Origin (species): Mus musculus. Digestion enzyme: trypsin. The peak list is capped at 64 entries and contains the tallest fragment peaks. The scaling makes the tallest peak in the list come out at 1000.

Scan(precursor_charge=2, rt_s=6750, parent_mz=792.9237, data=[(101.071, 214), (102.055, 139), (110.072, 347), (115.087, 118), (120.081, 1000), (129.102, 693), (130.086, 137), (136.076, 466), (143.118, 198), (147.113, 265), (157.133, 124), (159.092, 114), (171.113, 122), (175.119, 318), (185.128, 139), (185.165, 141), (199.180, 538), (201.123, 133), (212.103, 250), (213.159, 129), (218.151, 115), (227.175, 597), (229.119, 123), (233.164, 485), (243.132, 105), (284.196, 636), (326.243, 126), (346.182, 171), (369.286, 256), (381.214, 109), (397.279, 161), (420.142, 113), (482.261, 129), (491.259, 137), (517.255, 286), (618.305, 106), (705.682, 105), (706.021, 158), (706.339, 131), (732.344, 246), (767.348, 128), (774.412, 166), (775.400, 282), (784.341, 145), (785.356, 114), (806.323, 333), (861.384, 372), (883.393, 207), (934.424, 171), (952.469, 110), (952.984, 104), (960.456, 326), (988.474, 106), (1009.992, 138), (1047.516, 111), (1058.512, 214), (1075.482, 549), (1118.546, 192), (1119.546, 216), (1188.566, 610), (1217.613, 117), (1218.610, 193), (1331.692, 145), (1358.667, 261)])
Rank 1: LLGILDVENTPC[Propionamide]AR (leaning, 70%); something else (doubtful, 30%)
Fragment ions: Imm-E at 102.06; y1 at 175.12; a2 at 199.18; b2 at 227.18; b3 at 284.20; a4 at 369.29; b4 at 397.28; y4 at 517.26; y5 at 618.31; y6 at 732.34; y7 at 861.38; y8 at 960.46; y9 at 1075.48; y10 at 1188.57; y12 at 1358.67